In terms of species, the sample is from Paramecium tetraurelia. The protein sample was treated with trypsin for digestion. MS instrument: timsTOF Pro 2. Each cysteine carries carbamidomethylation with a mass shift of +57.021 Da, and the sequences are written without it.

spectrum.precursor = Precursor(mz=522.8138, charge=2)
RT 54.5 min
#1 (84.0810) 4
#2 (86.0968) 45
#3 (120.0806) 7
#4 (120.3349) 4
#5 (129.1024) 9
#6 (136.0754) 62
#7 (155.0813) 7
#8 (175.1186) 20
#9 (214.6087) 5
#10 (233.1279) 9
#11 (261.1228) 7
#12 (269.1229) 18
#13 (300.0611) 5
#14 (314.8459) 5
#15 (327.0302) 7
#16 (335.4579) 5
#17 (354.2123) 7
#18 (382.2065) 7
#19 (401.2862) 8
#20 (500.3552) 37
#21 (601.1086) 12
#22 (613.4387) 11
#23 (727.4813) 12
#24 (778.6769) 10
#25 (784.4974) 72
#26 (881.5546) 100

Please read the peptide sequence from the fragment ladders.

The precursor sits at m/z 522.8138 with charge 2+, so the neutral mass is 1043.613 Da.

Stepping through the y ions from the C-terminus, beginning from water plus a proton (19.018):
y1 175.1186: +156.1008 = R
y3 401.2862: +226.1676 = tentatively L/I + L/I
y4 500.3552: +99.0690 = V
y5 613.4387: +113.0835 = L/I
y6 727.4813: +114.0426 = N
y7 784.4974: +57.0161 = G
y8 881.5546: +97.0572 = P
Between the last y ion and the whole peptide (MH+): 163.07 = Y

That gives YPGNLV[gap 226.1676]R; these steps do not settle the rest. Any L could be I.

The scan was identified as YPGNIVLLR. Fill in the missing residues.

- LL: calculated 226.168, observed 226.1676
Whole peptide: calculated 1043.613 Da, measured 1043.613.

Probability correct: 99%
Peak assignments: 86.0968 [imm(L/I)]; 136.0754 [imm(Y)]; 155.0813 [PG internal]; 175.1186 [y(1)]; 233.1279 [a(2)]; 261.1228 [b(2)]; 269.1229 [PGN internal]; 382.2065 [PGNI internal]; 401.2862 [y(3)]; 500.3552 [y(4)]; 613.4387 [y(5)]; 727.4813 [y(6)]; 784.4974 [y(7)]; 881.5546 [y(8)]